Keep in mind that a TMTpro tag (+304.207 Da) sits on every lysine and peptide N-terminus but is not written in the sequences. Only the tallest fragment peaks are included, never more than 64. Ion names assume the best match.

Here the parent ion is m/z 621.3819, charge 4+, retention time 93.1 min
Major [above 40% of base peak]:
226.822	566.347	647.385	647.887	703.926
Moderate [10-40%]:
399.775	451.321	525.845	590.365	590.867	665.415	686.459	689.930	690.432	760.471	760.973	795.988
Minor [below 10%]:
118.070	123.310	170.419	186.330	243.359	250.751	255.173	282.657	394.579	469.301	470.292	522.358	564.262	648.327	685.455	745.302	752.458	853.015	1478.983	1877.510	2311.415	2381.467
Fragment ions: 451.321 -> y1 +K; 566.347 -> y2 +D; 665.415 -> y3 +V; 469.301 -> b3^2 +AKE; 525.845 -> b4^2 +I; 590.365 -> b5^2 +E; 647.385 -> b6^2 +N; 703.926 -> b7^2 +I; 760.471 -> b8^2 +I; 795.988 -> b9^2 +A; 853.015 -> b10^2 +N; 647.887 -> b6^2 13C
Peptide candidates:
1. AKEIENIIANLVDK	high, 99%
Mods: only the fixed ones; Matched intensity: 56%; Bond coverage: 11 of 13; Protein's organism: Bdellovibrio bacteriovorus; Residues the ladder does not order: A1-E3

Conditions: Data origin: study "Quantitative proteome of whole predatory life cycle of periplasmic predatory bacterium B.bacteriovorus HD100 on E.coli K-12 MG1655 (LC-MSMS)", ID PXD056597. The material is from Bdellovibrio bacteriovorus HD100. Experimental condition: strain: HD100 and K-12 MG1655; material: cell pellet; genotype: wild type; medium: Ca/HEPES buffer. Cleavage enzyme: trypsin. The data come from Orbitrap Fusion Lumos.